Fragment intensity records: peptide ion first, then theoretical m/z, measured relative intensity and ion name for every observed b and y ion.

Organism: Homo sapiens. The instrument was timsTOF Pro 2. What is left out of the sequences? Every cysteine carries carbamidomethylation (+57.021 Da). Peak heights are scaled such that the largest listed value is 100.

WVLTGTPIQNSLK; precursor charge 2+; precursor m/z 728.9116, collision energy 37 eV
286.155,57 = b2
399.239,92 = b3
461.272,69 = y4
500.287,80 = b4
658.356,82 = b6
799.467,100 = y7
900.515,29 = y8
957.536,60 = y9
1058.584,65 = y10
1171.668,74 = y11

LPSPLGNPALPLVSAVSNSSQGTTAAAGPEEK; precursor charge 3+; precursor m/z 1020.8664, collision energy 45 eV
502.251,45 = y4
559.272,57 = y5
565.334,96 = b6
623.799,100 = y13^2+
630.309,64 = y6
679.377,83 = b7
701.346,61 = y7
772.384,73 = y8
776.430,81 = b8
847.467,57 = b9
873.431,69 = y9
960.551,85 = b10
974.479,59 = y10
1031.500,41 = y11
1170.688,66 = b12
1246.591,27 = y13
1269.757,63 = b13
1333.623,72 = y14
1447.666,66 = y15

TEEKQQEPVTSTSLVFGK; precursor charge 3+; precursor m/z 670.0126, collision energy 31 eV
231.098,15 = b2
351.203,52 = y3
437.201,61 = b7^2+
450.271,77 = y4
470.261,73 = y9^2+
485.727,100 = b8^2+
535.262,58 = b9^2+
563.355,24 = y5
568.322,78 = y11^2+
585.786,40 = b10^2+
650.387,44 = y6
723.341,38 = b13^2+
744.352,65 = b6
751.435,37 = y7
824.949,53 = y15^2+
838.467,36 = y8
873.395,30 = b7
889.470,57 = y16^2+
902.952,24 = b16^2+
939.515,71 = y9
1038.583,26 = y10
1069.516,8 = b9
1135.636,18 = y11
1264.678,38 = y12

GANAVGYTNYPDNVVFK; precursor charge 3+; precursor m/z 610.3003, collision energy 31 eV
243.109,9 = b3
294.181,6 = y2
314.146,11 = b4
393.250,7 = y3
409.724,20 = y7^2+
413.214,12 = b5
470.236,5 = b6
491.256,8 = y8^2+
492.318,3 = y4
548.277,2 = y9^2+
598.801,3 = y10^2+
606.361,7 = y5
633.299,4 = b7
680.333,6 = y11^2+
708.843,9 = y12^2+
721.388,16 = y6
734.347,10 = b8
758.378,3 = y13^2+
818.441,100 = y7
848.390,6 = b9
981.504,7 = y8
1011.453,5 = b10
1095.547,5 = y9
1196.595,4 = y10
1337.576,1 = b13
1359.658,2 = y11
1416.679,1 = y12

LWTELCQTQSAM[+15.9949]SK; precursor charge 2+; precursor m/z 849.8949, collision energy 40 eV
234.145,35 = y2
300.171,74 = b2
401.218,82 = b3
452.217,79 = y4
530.261,52 = b4
539.249,100 = y5
643.345,13 = b5
667.308,56 = y6
768.356,71 = y7
803.376,51 = b6
896.414,62 = y8
931.434,76 = b7
1056.445,23 = y9
1160.541,58 = b9
1399.619,49 = y12

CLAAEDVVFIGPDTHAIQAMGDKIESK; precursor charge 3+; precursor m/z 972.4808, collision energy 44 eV
274.122,100 = b2
345.159,59 = b3
416.196,31 = b4
476.271,29 = y4
545.239,9 = b5
604.366,41 = y5
660.266,21 = b6
714.369,34 = y13^2+
759.334,61 = b7
764.893,36 = y14^2+
776.415,30 = y7
858.403,23 = b8
870.933,32 = y16^2+
899.444,48 = y17^2+
907.455,16 = y8
955.986,66 = y18^2+
978.492,32 = y9
1005.471,36 = b9
1029.520,33 = y19^2+
1079.054,36 = y20^2+
1106.551,20 = y10
1118.555,23 = b10
1128.588,35 = y21^2+
1186.102,36 = y22^2+
1219.635,29 = y11
1250.623,31 = y23^2+
1286.142,33 = y24^2+
1290.672,23 = y12
1321.660,28 = y25^2+

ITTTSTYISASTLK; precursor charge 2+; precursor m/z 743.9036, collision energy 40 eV
519.314,100 = y5
606.346,99 = y6
719.430,69 = y7
882.493,46 = y8
983.541,35 = y9
1070.573,83 = y10
1171.620,93 = y11
1272.668,72 = y12

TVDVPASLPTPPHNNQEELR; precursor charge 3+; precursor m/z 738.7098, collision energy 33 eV
316.150,88 = b3
415.219,46 = b4
546.288,31 = y4
568.776,33 = y9^2+
617.302,72 = y10^2+
670.341,29 = b7
716.352,42 = y12^2+
783.425,34 = b8
816.410,52 = y14^2+
851.929,37 = y15^2+
900.455,100 = y16^2+
902.433,22 = y7
963.963,34 = b18^2+
981.525,45 = b10
1007.503,90 = y18^2+
1136.544,25 = y9
1233.597,25 = y10

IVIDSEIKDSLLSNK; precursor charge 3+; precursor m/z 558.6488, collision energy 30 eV
261.156,20 = y2
441.271,24 = b4
461.272,3 = y4
574.356,24 = y5
617.338,41 = y11^2+
657.345,20 = b6
661.388,21 = y6
674.851,34 = y12^2+
731.393,100 = y13^2+
776.415,3 = y7
780.928,37 = y14^2+
904.510,24 = y8
1017.594,23 = y9

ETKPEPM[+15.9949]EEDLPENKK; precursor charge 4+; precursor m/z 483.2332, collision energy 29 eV
231.098,38 = b2
275.208,32 = y2
308.177,35 = y5^2+
359.193,49 = b3
364.719,37 = y6^2+
389.251,39 = y3
415.192,27 = b7^2+
518.293,31 = y4
551.275,65 = y9^2+
585.288,38 = b5
615.346,100 = y5
624.792,35 = y10^2+
673.319,13 = y11^2+
728.430,18 = y6
843.457,41 = y7
958.419,38 = b8

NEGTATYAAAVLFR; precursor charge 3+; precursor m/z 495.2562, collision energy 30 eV
322.187,52 = y2
435.271,100 = y3
534.340,75 = y4
574.247,27 = b6
605.377,98 = y5
676.414,58 = y6
737.310,63 = b7
747.451,85 = y7
808.347,48 = b8
879.384,71 = b9
910.515,44 = y8
1011.562,61 = y9

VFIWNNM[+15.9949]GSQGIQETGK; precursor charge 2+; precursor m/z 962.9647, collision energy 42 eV
247.144,100 = b2
305.182,54 = y3
360.228,45 = b3
434.225,44 = y4
546.307,27 = b4
562.283,37 = y5
660.350,60 = b5
675.367,72 = y6
732.389,43 = y7
774.393,51 = b6
860.447,44 = y8
978.450,59 = b8
1004.501,52 = y10
1151.536,51 = y11
1265.579,42 = y12
1379.622,72 = y13

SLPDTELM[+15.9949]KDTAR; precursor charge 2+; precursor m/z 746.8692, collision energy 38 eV
347.204,95 = y3
462.231,95 = y4
514.251,100 = b5
590.326,79 = y5
643.293,43 = b6
737.361,83 = y6
850.445,8 = y7
979.488,79 = y8
1080.535,46 = y9
1195.562,33 = y10
1292.615,63 = y11
1318.620,71 = b12

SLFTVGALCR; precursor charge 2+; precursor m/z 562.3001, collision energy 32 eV
201.123,86 = b2
348.192,53 = b3
448.234,36 = y3
449.239,35 = b4
519.271,34 = y4
576.292,100 = y5
675.361,46 = y6
676.366,44 = b7
776.408,77 = y7
923.477,23 = y8